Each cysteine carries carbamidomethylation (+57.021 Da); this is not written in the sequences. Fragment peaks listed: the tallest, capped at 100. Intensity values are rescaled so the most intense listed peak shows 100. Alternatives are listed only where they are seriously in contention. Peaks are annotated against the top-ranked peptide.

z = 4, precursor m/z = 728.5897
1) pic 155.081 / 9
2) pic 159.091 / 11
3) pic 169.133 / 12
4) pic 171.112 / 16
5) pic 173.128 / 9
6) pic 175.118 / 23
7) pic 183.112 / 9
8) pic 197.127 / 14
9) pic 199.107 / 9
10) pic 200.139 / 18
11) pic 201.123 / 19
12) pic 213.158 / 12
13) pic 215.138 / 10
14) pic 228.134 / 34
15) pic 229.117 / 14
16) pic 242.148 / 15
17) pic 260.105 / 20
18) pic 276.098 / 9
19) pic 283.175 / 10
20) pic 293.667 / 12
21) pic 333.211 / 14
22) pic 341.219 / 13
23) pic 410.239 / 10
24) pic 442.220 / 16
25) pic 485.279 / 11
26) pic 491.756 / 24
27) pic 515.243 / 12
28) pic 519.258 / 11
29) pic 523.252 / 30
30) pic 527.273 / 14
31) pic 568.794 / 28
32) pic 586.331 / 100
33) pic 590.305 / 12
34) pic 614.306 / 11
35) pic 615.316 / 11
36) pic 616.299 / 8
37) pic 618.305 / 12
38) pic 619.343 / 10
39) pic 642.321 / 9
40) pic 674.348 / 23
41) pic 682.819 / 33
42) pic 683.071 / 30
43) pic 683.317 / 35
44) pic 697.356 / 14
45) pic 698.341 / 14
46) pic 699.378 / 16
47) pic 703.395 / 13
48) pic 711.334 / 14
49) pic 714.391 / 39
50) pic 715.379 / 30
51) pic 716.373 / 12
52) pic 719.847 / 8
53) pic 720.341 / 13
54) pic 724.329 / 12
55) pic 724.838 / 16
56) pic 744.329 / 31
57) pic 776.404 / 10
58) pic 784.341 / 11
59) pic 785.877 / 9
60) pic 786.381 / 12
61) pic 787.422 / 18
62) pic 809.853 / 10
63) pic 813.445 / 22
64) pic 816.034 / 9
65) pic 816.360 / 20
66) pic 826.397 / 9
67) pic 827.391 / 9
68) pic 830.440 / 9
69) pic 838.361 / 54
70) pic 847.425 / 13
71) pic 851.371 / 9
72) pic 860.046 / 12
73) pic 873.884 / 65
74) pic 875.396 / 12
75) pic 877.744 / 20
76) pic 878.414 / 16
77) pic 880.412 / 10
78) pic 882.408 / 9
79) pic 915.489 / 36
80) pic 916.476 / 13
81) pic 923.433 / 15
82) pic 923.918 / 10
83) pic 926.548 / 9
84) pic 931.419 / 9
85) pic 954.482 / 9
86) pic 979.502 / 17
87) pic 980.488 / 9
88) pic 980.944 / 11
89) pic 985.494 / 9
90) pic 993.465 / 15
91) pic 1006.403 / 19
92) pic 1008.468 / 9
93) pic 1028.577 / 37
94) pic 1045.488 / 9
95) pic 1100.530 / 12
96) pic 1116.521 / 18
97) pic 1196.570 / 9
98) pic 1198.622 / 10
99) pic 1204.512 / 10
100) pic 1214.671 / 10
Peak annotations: no assignments
Best match: no peptide assigned

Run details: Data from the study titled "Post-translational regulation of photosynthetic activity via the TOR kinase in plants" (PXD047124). Sample from Nicotiana benthamiana. Sample conditions: material: leaf; treatment: vehicle (DMSO). Digestion was done with trypsin. Note that the data were acquired on Q Exactive with HCD fragmentation.